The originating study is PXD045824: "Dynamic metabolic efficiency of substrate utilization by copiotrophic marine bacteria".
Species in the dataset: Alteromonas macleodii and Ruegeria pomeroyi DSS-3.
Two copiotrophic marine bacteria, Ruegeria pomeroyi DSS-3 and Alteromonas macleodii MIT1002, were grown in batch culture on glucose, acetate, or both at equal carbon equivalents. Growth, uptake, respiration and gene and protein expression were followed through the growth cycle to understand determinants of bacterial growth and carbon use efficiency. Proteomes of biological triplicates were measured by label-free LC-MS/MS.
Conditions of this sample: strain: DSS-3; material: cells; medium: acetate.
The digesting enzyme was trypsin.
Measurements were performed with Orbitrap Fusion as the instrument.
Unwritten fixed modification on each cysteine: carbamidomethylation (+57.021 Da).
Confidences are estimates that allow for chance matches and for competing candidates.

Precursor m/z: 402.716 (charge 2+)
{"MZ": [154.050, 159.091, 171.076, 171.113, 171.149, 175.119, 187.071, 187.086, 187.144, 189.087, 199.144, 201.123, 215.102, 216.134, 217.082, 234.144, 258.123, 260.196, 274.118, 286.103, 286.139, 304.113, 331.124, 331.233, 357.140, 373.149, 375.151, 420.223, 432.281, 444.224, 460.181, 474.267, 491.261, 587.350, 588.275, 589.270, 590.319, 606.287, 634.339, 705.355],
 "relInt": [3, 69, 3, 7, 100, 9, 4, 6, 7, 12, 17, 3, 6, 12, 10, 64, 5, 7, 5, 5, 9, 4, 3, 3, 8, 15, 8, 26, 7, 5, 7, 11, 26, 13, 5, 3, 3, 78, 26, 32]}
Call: VVDAWSK [confident, 99%]
Mods: none
Chemical formula: C37H57N9O11
Explained intensity: 74%
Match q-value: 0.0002
Taxon: Ruegeria pomeroyi
Observed mass: 803.417 Da
What each peak is:
m/z 159.091: immonium W
m/z 171.149: a(2)
m/z 187.071: int DA
m/z 199.144: b(2)
m/z 215.102: int VD
m/z 216.134: y(2)-H2O
m/z 234.144: y(2)
m/z 258.123: int AW
m/z 274.118: int WS
m/z 286.139: int VDA
m/z 373.149: int DAW
m/z 420.223: y(3)
m/z 460.181: int DAWS
m/z 491.261: y(4)
m/z 588.275: y(5)-H2O
m/z 606.287: y(5)
m/z 705.355: y(6)